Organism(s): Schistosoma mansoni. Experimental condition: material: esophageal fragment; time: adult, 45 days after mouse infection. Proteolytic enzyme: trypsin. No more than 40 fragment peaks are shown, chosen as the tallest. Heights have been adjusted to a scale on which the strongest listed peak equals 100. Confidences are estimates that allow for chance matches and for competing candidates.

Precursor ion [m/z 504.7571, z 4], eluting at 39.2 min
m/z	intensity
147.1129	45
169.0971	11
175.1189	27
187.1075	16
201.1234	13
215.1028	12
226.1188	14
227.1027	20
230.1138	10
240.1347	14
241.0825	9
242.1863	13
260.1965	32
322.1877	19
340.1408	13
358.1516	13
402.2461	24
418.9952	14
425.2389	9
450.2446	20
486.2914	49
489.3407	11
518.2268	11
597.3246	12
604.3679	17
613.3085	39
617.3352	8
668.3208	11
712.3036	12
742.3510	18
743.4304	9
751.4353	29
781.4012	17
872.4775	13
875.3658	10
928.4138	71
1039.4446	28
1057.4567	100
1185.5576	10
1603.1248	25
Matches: {"(cam)-VGYHPQEYIEKEPELK": "long shot, 35%"}
Explained peaks: 147.1129 [y1], 242.1863 [y2-H2O], 260.1965 [y2], 486.2914 [y4], 597.3246 [y5-H2O], 743.4304 [y6], 872.4775 [y7]